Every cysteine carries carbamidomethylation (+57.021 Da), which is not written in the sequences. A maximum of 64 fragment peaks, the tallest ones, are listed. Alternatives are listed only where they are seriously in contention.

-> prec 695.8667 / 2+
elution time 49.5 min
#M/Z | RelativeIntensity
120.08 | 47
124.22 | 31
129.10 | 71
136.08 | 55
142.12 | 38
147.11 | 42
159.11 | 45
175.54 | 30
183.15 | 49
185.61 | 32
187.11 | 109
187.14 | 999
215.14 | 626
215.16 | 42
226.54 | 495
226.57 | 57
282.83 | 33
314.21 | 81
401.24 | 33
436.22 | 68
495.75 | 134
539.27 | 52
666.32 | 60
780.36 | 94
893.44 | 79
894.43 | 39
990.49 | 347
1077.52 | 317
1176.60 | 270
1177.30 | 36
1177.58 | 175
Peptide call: TIVSPLNTESAMK - high, 99%
Molecular formula: C59H103N15O21S
Cleavages seen: 8 of 12
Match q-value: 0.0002
Neutral mass: 1389.719 Da
Order not fixed by the main ion series: T1-I2, T8-E9, S10-M12
Ions assigned: y1-H2O+ at 129.10 | y1+ at 147.11 | internal VS at 187.11 | a2+ at 187.14 | b2+ at 215.14 | b3+ at 314.21 | b4+ at 401.24 | y4+ at 436.22 | y9++ at 495.75 | y10++ at 539.27 | y6+ at 666.32 | y7+ at 780.36 | y8+ at 893.44 | y9+ at 990.49 | y10+ at 1077.52 | y11+ at 1176.60

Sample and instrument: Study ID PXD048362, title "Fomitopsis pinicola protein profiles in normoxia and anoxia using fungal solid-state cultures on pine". The sample analysed here came from Fomitopsis pinicola. Cleavage enzyme: trypsin. MS/MS acquired on Orbitrap Exploris 480.